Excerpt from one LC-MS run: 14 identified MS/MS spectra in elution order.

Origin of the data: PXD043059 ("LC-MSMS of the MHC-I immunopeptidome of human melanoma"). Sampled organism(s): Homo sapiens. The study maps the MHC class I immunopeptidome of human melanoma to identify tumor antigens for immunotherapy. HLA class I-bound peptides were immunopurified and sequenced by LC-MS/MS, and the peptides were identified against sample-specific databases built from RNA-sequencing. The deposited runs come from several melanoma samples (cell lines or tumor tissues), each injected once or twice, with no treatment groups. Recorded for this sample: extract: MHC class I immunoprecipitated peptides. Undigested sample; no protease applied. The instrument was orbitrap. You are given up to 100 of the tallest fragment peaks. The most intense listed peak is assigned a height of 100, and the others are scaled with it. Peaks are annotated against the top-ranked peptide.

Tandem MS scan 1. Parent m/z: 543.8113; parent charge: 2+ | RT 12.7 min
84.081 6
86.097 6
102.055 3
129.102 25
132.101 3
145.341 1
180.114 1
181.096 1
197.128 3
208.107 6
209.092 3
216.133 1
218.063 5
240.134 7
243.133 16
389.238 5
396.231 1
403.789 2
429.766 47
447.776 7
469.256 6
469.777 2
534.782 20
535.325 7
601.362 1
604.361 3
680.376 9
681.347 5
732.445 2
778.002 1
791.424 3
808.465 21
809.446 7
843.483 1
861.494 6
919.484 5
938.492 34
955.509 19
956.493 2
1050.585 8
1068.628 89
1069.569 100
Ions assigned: 938.492 b8-NH3+, 808.465 b7-H2O+, 955.509 b8+, 243.133 y2-H2O+, 680.376 b6-H2O+, 809.446 b7-NH3+, 208.107 b2-H2O+, 469.256 b8-H2O++, 84.081 immonium K-NH3, 86.097 immonium L/I, 861.494 y7+, 389.238 y3+, 681.347 b6-NH3+, 604.361 y5+, 209.092 b2-NH3+, 102.055 immonium E, 132.101 y1+, 732.445 y6+, 843.483 y7-H2O+
Candidate: QPEKSKKEL
Posterior probability: 0.98
Other possibilities: n/a

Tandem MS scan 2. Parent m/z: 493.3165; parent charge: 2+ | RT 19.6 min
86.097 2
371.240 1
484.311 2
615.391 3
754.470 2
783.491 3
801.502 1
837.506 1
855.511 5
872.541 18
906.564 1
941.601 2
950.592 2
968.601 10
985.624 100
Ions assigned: 985.624 precursor+, 872.541 y8+, 855.511 y8-NH3+, 783.491 b7+, 615.391 y6+, 86.097 immonium L/I, 754.470 y7-NH3+, 484.311 precursor-H2O++, 837.506 b8-NH3+, 371.240 b3+
Candidate: LTRKGARAL
Posterior probability: 0.90
Other possibilities: n/a

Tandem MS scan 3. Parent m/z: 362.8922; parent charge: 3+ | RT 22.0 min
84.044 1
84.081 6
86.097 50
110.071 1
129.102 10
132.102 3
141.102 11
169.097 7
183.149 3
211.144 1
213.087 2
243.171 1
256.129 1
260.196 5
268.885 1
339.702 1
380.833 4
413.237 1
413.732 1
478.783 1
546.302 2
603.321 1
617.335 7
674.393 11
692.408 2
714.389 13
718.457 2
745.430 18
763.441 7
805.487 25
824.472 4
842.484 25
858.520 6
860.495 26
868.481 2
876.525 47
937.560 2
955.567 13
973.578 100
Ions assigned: 973.578 y9+, 86.097 immonium L/I, 876.525 y8+, 805.487 y7+, 955.567 b9+, 141.102 int(PA-CO), 169.097 int(PA), 84.081 immonium K-NH3, 858.520 y8-H2O+, 260.196 y2+, 132.102 y1+, 183.149 a2+, 718.457 y6+, 937.560 b9-H2O+, 243.171 y2-NH3+, 478.783 y9-NH3++, 211.144 b2+, 256.129 int(PAS)
Candidate: LPASSRSKKL
Posterior probability: 0.99
Other possibilities: n/a

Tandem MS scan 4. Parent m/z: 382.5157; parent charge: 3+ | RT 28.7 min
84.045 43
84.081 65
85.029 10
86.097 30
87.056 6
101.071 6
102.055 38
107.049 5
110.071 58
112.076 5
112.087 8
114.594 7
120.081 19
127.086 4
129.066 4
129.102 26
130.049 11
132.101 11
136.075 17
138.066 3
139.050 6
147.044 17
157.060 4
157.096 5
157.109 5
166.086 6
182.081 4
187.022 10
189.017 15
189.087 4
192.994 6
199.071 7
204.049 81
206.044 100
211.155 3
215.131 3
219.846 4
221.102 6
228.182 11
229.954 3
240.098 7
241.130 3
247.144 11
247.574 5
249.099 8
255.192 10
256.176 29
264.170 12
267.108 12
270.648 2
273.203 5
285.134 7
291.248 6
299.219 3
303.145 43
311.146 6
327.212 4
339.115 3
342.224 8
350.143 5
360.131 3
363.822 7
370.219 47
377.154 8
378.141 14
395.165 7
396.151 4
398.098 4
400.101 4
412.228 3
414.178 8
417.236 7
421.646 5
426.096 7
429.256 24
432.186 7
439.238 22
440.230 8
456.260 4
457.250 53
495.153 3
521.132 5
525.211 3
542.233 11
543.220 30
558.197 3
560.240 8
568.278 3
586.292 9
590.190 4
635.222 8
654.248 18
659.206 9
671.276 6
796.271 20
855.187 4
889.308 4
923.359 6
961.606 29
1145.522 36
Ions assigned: 110.071 immonium H, 457.250 b4+, 370.219 b3+, 84.045 immonium E-H2O, 303.145 y2+, 102.055 immonium E, 1145.522 precursor+, 543.220 y4-NH3+, 256.176 b2+, 429.256 a4+, 439.238 b4-H2O+, 228.182 a2+, 542.233 y4-H2O+, 586.292 b5+, 112.087 immonium R-NH3, 377.154 int(QEH-H2O), 560.240 y4+, 414.178 y3-H2O+, 342.224 a3+, 285.134 b5-NH3++, 395.165 int(QEH), 432.186 y3+, 671.276 y5-H2O+, 87.056 immonium N, 166.086 y1+, 101.071 immonium Q, 568.278 b5-H2O+
Candidate: RVNSEQEHF
Posterior probability: 0.99
Other possibilities: n/a

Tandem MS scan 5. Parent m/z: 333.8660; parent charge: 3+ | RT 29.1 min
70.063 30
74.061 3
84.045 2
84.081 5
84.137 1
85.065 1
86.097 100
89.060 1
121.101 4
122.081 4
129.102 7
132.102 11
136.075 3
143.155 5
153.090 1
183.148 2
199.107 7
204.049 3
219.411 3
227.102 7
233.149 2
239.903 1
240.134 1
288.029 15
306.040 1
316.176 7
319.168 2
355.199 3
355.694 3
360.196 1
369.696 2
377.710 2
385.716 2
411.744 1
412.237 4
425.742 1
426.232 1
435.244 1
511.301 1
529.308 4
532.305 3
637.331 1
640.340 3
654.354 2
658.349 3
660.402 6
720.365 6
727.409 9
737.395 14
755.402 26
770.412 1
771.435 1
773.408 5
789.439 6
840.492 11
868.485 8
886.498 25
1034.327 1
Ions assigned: 86.097 immonium L/I, 70.063 immonium P, 886.498 y8+, 840.492 a8+, 132.102 y1+, 868.485 b8+, 199.107 int(PE-CO), 227.102 int(PE), 660.402 y6+, 789.439 y7+, 84.081 immonium K-NH3, 74.061 immonium T, 355.199 int(PEK), 532.305 y5+, 233.149 y2+, 84.045 immonium E-H2O, 183.148 a2+, 654.354 int(PEKKGN), 426.232 b8-NH3++, 425.742 b8-H2O++, 771.435 y7-H2O+
Candidate: LPEKKGNTL
Posterior probability: 0.99
Other possibilities: n/a

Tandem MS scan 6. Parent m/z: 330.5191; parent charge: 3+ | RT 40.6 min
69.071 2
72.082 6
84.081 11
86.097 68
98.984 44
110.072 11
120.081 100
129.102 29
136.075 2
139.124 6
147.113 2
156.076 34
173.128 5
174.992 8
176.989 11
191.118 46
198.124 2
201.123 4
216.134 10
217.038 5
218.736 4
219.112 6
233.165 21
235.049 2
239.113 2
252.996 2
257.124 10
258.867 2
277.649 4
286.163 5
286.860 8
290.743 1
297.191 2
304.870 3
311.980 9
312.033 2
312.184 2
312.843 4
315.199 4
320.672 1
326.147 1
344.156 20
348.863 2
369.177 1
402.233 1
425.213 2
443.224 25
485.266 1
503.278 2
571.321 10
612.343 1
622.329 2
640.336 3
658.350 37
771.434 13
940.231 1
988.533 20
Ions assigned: 120.081 immonium F, 86.097 immonium L/I, 191.118 a2+, 658.350 y6+, 156.076 y1+, 443.224 y4+, 344.156 y3+, 771.434 y7+, 110.072 immonium H, 84.081 immonium K-NH3, 216.134 int(SK), 571.321 y5+, 257.124 y2+, 219.112 b2+, 72.082 immonium V, 173.128 int(IS-CO), 286.163 y5++, 277.649 y5-NH3++, 201.123 int(IS), 640.336 y6-H2O+, 239.113 y2-H2O+, 425.213 y4-H2O+, 198.124 int(SK-H2O), 326.147 y3-H2O+, 320.672 y6-H2O++, 402.233 int(SKVS)
Candidate: AFISKVSTH
Posterior probability: 0.99
Other possibilities: n/a

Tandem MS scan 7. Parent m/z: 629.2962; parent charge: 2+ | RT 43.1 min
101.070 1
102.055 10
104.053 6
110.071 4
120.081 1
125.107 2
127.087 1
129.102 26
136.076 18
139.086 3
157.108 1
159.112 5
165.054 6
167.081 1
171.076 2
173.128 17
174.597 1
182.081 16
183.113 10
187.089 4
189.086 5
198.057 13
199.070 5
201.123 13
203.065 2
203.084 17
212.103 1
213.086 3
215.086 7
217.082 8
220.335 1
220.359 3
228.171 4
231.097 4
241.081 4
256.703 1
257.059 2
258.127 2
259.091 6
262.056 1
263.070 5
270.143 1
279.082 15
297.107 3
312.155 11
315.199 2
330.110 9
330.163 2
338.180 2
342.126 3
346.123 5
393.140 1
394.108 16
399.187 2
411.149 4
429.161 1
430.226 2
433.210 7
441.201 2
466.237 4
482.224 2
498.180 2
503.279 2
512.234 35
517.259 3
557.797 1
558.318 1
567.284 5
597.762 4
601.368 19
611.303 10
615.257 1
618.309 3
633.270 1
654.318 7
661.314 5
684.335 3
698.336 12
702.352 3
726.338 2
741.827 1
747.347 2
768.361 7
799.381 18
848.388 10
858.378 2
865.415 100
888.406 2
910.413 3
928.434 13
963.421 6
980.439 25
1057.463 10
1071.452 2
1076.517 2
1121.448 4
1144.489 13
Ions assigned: 512.234 y4+, 799.381 y7+, 136.076 immonium Y, 173.128 a2+, 182.081 y1+, 201.123 b2+, 928.434 y8+, 1144.489 y10+, 698.336 y6+, 312.155 b3-H2O+, 183.113 b2-H2O+, 611.303 y5+, 102.055 immonium E, 1057.463 y9+, 346.123 int(SEE), 910.413 y8-H2O+, 297.107 y2+, 1076.517 b10+, 315.199 int(SVK), 330.163 b3+, 441.201 b4-H2O+, 430.226 int(VKSD)
Candidate: LSEETSVKSDY
Posterior probability: 0.99
Other possibilities: n/a

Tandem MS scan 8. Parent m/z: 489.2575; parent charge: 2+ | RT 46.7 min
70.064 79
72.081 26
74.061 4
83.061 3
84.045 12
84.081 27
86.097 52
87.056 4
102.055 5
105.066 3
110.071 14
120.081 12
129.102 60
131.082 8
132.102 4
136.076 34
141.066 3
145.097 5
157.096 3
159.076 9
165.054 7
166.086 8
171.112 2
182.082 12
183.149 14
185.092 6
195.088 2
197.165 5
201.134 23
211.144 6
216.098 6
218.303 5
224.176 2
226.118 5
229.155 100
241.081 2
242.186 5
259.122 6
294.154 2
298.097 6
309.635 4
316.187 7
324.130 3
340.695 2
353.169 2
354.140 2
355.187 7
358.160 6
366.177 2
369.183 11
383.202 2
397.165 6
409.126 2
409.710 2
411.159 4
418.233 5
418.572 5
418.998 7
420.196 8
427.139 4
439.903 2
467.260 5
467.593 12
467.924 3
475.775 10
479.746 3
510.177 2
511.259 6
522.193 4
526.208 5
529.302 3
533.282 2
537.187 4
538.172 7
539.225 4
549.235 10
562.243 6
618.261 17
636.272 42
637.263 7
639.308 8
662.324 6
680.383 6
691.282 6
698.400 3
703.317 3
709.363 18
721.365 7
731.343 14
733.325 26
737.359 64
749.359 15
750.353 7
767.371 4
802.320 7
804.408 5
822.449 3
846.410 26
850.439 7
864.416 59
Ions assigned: 229.155 y2+, 70.064 immonium P, 864.416 y8+, 86.097 immonium L/I, 636.272 int(PQGHES), 846.410 b8+, 749.359 b7+, 183.149 a2+, 110.071 immonium H, 731.343 b7-H2O+, 84.045 immonium E-H2O, 639.308 y6+, 420.196 int(PQGH), 316.187 y3+, 721.365 a7+, 662.324 b6+, 211.144 b2+, 102.055 immonium E, 411.159 int(GHES), 132.102 y1+, 767.371 y7+, 324.130 int(GHE), 366.177 b7-H2O++, 533.282 b5+, 354.140 int(HES)
Candidate: LPQGHESPI
Posterior probability: 0.99
Other possibilities: n/a

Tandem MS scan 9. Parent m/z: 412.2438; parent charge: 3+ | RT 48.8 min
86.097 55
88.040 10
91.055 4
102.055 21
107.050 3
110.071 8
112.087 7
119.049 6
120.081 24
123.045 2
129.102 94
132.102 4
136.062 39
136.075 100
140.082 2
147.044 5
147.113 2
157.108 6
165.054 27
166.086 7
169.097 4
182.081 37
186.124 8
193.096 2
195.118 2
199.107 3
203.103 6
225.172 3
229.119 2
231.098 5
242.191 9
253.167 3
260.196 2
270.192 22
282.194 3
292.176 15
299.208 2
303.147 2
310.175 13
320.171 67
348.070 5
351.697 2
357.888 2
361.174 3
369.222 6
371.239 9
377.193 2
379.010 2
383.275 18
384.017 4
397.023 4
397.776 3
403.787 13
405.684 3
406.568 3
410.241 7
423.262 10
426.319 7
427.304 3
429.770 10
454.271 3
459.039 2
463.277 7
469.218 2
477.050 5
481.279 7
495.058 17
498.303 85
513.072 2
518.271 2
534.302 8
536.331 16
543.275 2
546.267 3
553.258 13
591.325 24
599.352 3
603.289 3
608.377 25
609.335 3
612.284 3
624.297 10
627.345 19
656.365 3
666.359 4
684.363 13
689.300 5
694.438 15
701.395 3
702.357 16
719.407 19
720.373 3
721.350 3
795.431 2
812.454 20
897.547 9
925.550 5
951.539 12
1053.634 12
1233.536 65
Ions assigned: 136.075 immonium Y, 498.303 b4+, 86.097 immonium L/I, 182.081 y1+, 608.377 y5+, 270.192 b2+, 102.055 immonium E, 812.454 b7+, 719.407 y6-H2O+, 627.345 b5+, 383.275 b3+, 684.363 b6+, 310.175 y2+, 1053.634 b9+, 423.262 y3+, 88.040 immonium D, 897.547 a8+, 481.279 b4-NH3+, 112.087 immonium R-NH3, 463.277 b8++, 925.550 b8+, 666.359 b6-H2O+, 454.271 b8-H2O++, 427.304 int(GKIK), 609.335 b5-H2O+, 599.352 a5+, 253.167 b2-NH3+, 406.568 precursor-NH3+++, 299.208 int(GKI), 795.431 b7-NH3+
Candidate: RILDEGKIKY
Posterior probability: 0.99
Other possibilities: n/a

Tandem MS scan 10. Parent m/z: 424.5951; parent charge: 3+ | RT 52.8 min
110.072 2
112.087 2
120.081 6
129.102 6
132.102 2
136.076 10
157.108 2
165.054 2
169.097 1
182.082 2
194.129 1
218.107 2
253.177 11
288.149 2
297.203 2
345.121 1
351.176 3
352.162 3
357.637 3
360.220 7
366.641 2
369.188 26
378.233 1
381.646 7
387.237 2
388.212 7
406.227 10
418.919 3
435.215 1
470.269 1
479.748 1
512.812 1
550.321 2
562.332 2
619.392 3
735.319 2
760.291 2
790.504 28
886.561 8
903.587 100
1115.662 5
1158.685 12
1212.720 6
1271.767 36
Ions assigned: 903.587 y7+, 1271.767 precursor+, 369.188 b3+, 886.561 y7-NH3+, 120.081 immonium F, 1115.662 y9+, 619.392 y5+, 352.162 b3-NH3+, 418.919 precursor-NH3+++, 351.176 b3-H2O+, 562.332 b9-NH3++, 132.102 y1+, 112.087 immonium R-NH3, 470.269 b7-NH3++
Candidate: RPDKRFRLAL
Posterior probability: 0.90
Other possibilities: n/a

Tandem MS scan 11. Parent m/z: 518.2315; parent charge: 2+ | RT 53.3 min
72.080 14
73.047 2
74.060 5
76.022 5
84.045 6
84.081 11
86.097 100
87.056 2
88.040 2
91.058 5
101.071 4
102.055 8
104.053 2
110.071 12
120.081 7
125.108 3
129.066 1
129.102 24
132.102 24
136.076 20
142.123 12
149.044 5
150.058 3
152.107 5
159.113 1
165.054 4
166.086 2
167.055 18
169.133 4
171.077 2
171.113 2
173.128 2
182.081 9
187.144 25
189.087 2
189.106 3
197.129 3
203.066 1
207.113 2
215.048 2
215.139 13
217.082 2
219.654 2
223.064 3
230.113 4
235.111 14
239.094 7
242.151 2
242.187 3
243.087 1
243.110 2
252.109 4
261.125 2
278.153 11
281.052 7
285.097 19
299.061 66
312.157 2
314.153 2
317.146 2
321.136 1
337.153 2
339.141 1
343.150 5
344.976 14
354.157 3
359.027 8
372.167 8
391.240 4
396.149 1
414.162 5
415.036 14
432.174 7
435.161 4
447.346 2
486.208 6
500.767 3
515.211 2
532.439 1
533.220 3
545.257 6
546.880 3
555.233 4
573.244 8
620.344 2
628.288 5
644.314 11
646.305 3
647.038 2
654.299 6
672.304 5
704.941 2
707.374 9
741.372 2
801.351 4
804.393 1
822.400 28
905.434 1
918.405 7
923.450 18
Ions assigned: 86.097 immonium L/I, 132.102 y1+, 136.076 immonium Y, 235.111 b2+, 72.080 immonium V, 110.071 immonium H, 644.314 a6+, 573.244 b5+, 102.055 immonium E, 372.167 b3+, 84.045 immonium E-H2O, 486.208 b4+, 654.299 b6-H2O+, 672.304 b6+, 801.351 b7+, 555.233 b5-H2O+, 354.157 b3-H2O+, 87.056 immonium N, 207.113 a2+, 339.141 int(HNS)
Candidate: AYHNSVECL
Posterior probability: 0.99
Other possibilities: n/a

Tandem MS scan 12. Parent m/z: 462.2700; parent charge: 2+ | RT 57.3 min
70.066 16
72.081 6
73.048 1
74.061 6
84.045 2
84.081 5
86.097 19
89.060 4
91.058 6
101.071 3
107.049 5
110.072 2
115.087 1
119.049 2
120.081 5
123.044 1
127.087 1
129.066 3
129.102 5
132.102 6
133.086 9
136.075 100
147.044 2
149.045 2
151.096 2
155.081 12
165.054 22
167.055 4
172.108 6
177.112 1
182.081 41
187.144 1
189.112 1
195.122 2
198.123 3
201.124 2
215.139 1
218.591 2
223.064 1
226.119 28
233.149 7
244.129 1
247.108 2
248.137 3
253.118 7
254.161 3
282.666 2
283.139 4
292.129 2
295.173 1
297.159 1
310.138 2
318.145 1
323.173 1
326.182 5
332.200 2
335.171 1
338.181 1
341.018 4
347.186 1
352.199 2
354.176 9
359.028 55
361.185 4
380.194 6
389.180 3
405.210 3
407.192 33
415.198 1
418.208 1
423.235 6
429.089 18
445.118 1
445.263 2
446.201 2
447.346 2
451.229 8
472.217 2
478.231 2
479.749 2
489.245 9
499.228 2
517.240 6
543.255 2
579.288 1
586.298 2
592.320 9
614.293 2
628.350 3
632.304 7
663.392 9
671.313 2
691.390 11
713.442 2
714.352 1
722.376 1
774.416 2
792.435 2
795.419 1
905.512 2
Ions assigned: 86.097 immonium L/I, 70.066 immonium P, 155.081 b2+, 691.390 b7+, 592.320 b6+, 663.392 a7+, 233.149 y2+, 74.061 immonium T, 132.102 y1+, 72.081 immonium V, 248.137 b5++, 792.435 b8+, 215.139 y2-H2O+, 127.087 a2+
Candidate: GPRSPPVTL
Posterior probability: 0.90
Other possibilities: n/a
Probable co-eluting peptide: GAYPGAPGAY [z=2] - 129.066 b2+, 182.081 y1+, 253.118 y2+, 292.129 b3+, 310.138 y3+, 389.180 b4+, 407.192 y4+, 446.201 b5+, 478.231 y5+, 517.240 b6+, 614.293 b7+, 632.304 y7+, 671.313 b8+

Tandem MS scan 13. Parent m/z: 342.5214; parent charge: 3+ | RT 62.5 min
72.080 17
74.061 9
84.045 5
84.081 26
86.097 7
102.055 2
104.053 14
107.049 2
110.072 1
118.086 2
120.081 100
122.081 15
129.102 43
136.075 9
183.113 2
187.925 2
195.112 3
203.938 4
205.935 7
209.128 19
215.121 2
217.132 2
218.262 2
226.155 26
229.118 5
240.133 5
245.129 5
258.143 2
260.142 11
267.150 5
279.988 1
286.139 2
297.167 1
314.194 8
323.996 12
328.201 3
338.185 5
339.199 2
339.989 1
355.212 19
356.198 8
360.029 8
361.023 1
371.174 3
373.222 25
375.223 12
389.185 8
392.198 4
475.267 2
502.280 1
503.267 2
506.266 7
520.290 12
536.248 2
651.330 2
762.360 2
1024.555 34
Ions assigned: 120.081 immonium F, 226.155 b2+, 84.081 immonium K-NH3, 373.222 b3+, 209.128 b2-NH3+, 355.212 b3-H2O+, 72.080 immonium V, 104.053 immonium M, 375.223 y3+, 520.290 b4+, 260.142 int(MK), 389.185 int(MKE), 356.198 b3-NH3+, 506.266 y4+, 84.045 immonium E-H2O, 229.118 y2-H2O+, 245.129 int(PF), 240.133 int(KE-H2O), 392.198 int(PFF), 371.174 int(MKE-H2O), 217.132 int(PF-CO), 102.055 immonium E, 258.143 int(KE), 651.330 b5+, 118.086 y1+, 503.267 b4-NH3+, 502.280 b4-H2O+
Candidate: KPFFMKEV
Posterior probability: 0.99
Other possibilities: n/a

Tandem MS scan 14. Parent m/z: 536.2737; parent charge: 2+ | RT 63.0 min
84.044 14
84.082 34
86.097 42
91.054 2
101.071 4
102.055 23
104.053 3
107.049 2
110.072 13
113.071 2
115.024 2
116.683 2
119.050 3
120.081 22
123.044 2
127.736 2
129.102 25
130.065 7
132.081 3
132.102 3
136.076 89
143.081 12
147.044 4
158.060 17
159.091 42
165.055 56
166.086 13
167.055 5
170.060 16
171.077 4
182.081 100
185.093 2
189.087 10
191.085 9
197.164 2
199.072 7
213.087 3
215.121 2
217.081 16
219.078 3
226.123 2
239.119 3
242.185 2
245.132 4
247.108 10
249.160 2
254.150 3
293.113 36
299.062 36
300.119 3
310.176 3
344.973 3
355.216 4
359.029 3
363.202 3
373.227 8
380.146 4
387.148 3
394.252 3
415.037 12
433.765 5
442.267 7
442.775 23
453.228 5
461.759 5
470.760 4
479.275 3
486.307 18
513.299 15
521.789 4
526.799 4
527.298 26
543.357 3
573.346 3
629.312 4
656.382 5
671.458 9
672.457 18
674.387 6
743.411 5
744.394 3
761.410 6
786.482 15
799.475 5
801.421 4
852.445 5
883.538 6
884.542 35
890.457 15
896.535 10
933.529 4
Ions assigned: 182.081 y1+, 136.076 immonium Y, 86.097 immonium L/I, 293.113 y2-H2O+, 84.082 immonium K-NH3, 102.055 immonium E, 486.307 b4+, 890.457 b8+, 84.044 immonium E-H2O, 373.227 b3+, 761.410 b7+, 674.387 b6+, 743.411 b7-H2O+, 656.382 b6-H2O+, 355.216 b3-H2O+, 380.146 y3-H2O+, 573.346 b5+, 744.394 b7-NH3+, 104.053 immonium M, 242.185 b2+
Candidate: KLMLSTSEY
Posterior probability: 0.99
Other possibilities: n/a